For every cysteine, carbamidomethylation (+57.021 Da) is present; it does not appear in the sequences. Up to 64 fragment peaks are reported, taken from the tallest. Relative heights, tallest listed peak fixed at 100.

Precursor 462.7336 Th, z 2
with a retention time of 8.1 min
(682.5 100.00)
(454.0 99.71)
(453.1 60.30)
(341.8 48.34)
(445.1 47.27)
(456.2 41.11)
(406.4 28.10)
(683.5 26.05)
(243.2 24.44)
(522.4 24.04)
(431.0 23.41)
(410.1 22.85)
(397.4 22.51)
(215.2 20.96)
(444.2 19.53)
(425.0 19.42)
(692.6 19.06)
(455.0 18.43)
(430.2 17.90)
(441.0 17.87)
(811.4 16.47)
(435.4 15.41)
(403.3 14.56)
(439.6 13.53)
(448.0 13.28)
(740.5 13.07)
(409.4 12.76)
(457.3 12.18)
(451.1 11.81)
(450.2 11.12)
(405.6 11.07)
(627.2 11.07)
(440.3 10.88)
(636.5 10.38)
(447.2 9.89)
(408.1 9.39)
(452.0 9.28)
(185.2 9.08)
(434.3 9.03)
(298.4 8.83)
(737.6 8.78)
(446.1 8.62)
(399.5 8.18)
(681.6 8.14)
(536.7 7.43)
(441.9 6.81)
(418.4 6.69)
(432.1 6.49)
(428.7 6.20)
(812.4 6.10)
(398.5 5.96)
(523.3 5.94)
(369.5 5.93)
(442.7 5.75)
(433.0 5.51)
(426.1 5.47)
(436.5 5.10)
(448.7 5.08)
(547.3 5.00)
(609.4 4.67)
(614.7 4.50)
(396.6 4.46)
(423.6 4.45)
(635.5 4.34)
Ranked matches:
#1 IECSHIR[Label:13C(6)15N(4)], probability 0.99
PTMs: a heavy SILAC label on R7
Intensity explained: 44%
Backbone bonds with an ion: 6 of 6
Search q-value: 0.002
Source protein: Nucleolar protein 16 (NOP16, Q9Y3C1)
Protein positions: 34-40
Stretches of unproven order: none
Interpreted peaks: y5 682.5, precursor-H2O++ 454.0, y5++ 341.8, y6++ 406.4, y5 isotope 683.5, b2 243.2, y4 522.4, a2 215.2, y6 811.4, y3 435.4, b3 403.3, b6 740.5, y1 185.2, y2 298.4, y6 isotope 812.4, y4 isotope 523.3, y3 isotope 436.5, b5-H2O 609.4

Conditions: The sample material stems from Homo sapiens. Insertional ChIP (iChIP) was used to identify proteins binding to the p16INK4A gene in the human colon cancer cell line HCT116. A LexA-binding element was knocked into the p16INK4A promoter, a 3xFLAG-tagged LexA DNA-binding domain was expressed, and heavy and light SILAC-labelled cells were mixed, immunoprecipitated with anti-FLAG and analysed by LC-MS/MS. Sample conditions: strain: HCT116; material: cells; treatment: anti-FLAG immunoprecipitation (iChIP of p16INK4A locus). The protease used was trypsin. Acquisition: CID on LTQ Orbitrap Velos. MS2 resolution: low (0.5 m/z tolerance).